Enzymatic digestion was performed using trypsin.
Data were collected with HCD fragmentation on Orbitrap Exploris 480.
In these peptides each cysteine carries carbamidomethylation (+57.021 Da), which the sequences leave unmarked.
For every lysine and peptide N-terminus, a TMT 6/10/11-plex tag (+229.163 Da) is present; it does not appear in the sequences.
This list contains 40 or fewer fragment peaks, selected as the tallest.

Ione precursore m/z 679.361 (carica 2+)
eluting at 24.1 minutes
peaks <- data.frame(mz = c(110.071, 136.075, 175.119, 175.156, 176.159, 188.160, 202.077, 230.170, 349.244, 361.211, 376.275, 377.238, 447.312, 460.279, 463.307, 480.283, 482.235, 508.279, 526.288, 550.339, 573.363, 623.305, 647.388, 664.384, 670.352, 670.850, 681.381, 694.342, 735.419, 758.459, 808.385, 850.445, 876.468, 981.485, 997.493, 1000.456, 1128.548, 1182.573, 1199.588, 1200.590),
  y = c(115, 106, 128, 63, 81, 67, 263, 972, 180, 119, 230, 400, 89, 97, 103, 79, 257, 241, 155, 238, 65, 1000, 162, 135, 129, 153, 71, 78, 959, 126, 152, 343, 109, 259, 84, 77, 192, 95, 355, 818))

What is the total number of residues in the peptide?
Its length is 8 residues.

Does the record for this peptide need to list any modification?
Yes, this peptide carries deamidation on N3.

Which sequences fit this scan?
FMN[Deamidated]ANSSK 99%

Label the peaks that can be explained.
376.275 [y1], 463.307 [y2], 550.339 [y3], 664.384 [y4], 735.419 [y5], 850.445 [y6], 981.485 [y7], 377.238 [b1], 508.279 [b2], 623.305 [b3], 694.342 [b4], 808.385 [b5], 349.244 [a1], 480.283 [a2], 670.352 [precursor-H2O²⁺], 670.850 [precursor-NH3²⁺], 230.170 [tag ion]

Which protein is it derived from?
Ribonuclease R (rnr, A0A0N0IVK3, Chryseobacterium indologenes), residues 26 to 33.

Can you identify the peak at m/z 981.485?
The peak at m/z 981.485 is assigned to y7, which represents the last 7 residues (MNANSSK), charge 1+.